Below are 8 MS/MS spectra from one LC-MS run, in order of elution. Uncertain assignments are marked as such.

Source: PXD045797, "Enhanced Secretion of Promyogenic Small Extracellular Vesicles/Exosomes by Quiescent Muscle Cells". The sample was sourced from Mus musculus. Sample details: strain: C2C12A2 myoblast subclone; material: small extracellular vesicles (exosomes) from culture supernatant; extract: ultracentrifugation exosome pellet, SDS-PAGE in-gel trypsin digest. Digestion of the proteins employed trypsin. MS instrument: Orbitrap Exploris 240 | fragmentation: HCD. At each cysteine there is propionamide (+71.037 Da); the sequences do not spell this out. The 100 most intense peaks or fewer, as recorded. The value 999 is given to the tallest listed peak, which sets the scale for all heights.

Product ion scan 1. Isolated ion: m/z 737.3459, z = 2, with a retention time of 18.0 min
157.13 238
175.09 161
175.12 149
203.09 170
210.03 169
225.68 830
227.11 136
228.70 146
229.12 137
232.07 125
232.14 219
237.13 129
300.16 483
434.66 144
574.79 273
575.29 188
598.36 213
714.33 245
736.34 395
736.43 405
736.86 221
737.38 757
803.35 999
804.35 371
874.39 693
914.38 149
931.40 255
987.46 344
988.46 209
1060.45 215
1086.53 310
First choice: AIDLEQPNCADGR selected as M+1, secure, 99%
Order taken from the database: A1-D3, P7-D11
Ions assigned: 803.35 y7; 300.16 b3; 804.35 y7 iso1; 931.40 y8; 157.13 a2; 232.14 y2; 1060.45 y9; 175.12 y1; 914.38 y8-NH3

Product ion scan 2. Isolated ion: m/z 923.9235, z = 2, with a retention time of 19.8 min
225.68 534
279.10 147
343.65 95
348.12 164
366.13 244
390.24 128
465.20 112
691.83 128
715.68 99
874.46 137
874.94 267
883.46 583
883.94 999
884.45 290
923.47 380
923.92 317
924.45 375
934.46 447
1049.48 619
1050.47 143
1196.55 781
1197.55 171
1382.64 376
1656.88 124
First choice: YDSVSVFN[Deamidated]GAVSDDSKR, probable, 90%
Order taken from the database: Y1-D2, S5-V6, G9-D14, S15-R17
Ions assigned: 1196.55 y11; 1049.48 y10; 934.46 y9; 1382.64 y13; 923.92 precursor++; 366.13 b3; 1197.55 y11 iso1; 348.12 b3-H2O; 279.10 b2; 691.83 y13++; 390.24 y3; 465.20 b4

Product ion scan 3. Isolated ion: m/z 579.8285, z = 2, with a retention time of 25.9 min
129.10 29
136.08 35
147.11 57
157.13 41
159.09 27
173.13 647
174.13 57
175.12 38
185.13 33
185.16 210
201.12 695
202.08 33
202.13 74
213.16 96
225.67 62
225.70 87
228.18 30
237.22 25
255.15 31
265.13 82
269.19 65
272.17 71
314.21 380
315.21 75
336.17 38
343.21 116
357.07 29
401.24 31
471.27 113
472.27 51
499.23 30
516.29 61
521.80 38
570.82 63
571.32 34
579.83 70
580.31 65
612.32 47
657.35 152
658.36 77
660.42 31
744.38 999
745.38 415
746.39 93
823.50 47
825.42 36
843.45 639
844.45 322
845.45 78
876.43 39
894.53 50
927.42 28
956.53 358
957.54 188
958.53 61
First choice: [Formyl]-VHAYIISSLK, uncertain, 40%
Ions assigned: 265.13 b2; 579.83 precursor++; 570.82 precursor-H2O++; 516.29 y9++; 147.11 y1; 894.53 y8; 612.32 b5; 823.50 y7; 336.17 b3; 136.08 Y immonium; 571.32 precursor-H2O++ iso1; 660.42 y6; 499.23 b4; 129.10 y1-H2O

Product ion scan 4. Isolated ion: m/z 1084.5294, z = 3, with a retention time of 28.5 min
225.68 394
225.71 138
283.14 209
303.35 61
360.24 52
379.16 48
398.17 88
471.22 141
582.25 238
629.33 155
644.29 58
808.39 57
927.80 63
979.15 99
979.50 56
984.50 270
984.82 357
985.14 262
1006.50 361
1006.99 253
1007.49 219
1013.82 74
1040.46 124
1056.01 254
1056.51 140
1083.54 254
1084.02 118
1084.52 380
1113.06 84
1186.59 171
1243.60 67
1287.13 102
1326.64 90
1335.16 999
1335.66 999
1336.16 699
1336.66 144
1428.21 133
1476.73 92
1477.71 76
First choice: DPSPGQPSNFIVPFQEQAWQRPDGQPATR selected as M+1, uncertain, 55%
Ions assigned: 1335.66 y23++ iso1; 1335.16 y23++; 1336.16 y23++ iso2; 1006.50 y17++; 1056.01 y18++; 582.25 b6; 283.14 internal-PGQ; 629.33 y6; 1336.66 y23++ iso3; 1056.51 y18++ iso1; 1326.64 y23-NH3++; 398.17 internal-PDGQ; 979.50 y9-H2O; 379.16 b4-H2O

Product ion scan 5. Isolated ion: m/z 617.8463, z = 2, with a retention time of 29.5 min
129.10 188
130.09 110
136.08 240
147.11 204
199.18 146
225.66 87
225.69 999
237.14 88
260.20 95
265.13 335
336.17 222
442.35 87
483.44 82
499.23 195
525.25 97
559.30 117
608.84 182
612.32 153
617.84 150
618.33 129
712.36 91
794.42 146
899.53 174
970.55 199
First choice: [Formyl]-VHAYIISYLK, probable, 90%
Order taken from the database: V1-H2, I6-Y8
Ions assigned: 265.13 b2; 136.08 Y immonium; 336.17 b3; 147.11 y1; 970.55 y8; 499.23 b4; 129.10 y1-H2O; 608.84 precursor-H2O++; 899.53 y7; 612.32 b5; 617.84 precursor++; 794.42 b7-H2O; 130.09 y1-NH3; 260.20 y2; 237.14 a2

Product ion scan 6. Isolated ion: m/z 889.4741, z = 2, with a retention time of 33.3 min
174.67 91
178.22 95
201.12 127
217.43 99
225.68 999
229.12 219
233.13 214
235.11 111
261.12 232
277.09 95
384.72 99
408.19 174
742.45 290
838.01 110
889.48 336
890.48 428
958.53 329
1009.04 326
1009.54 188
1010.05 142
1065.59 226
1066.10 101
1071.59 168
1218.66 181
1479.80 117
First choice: DLAPYFISEPLSAVQK, probable, 90%
Order taken from the database: D1-L2, A3-Y5, S8-E9, P10-K16
Ions assigned: 958.53 y9; 742.45 y7; 229.12 b2; 1218.66 y11; 1071.59 y10; 201.12 a2

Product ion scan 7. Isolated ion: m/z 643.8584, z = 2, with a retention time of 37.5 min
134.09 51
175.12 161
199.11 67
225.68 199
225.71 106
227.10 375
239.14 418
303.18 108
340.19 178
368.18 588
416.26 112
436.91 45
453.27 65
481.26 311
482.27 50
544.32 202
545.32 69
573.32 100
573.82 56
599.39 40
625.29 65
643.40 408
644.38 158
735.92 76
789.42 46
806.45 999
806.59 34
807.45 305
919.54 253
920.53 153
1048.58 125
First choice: [Formyl]-LPEIYVQLQR, probable, 90%
Order taken from the database: Y5-V6
Ions assigned: 806.45 y6; 368.18 b3; 239.14 b2; 227.10 internal-PE; 481.26 b4; 807.45 y6 iso1; 919.54 y7; 544.32 y4; 340.19 a3; 175.12 y1; 1048.58 y8; 416.26 y3; 303.18 y2; 573.32 y9++; 545.32 y4 iso1; 199.11 internal-PE-CO; 453.27 a4; 573.82 y9++ iso1; 482.27 b4 iso1; 789.42 y6-NH3

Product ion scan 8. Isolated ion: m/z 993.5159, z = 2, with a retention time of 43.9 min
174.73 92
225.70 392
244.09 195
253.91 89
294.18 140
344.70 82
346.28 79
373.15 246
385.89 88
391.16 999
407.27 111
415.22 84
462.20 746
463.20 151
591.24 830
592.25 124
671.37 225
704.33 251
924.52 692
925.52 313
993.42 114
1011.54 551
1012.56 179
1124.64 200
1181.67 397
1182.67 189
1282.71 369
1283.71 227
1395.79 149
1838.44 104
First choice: [Formyl]-NTFAEITGLSPGVTYLFK, probable, 90%
Order taken from the database: N1-T2, P11-V13, T14-Y15, F17-K18
Ions assigned: 391.16 b3; 591.24 b5; 462.20 b4; 924.52 y8; 1011.54 y9; 1181.67 y11; 1282.71 y12; 925.52 y8 iso1; 704.33 b6; 373.15 b3-H2O; 1283.71 y12 iso1; 671.37 y5; 1124.64 y10; 244.09 b2; 1182.67 y11 iso1; 463.20 b4 iso1; 1395.79 y13; 294.18 y2; 592.25 b5 iso1; 407.27 y3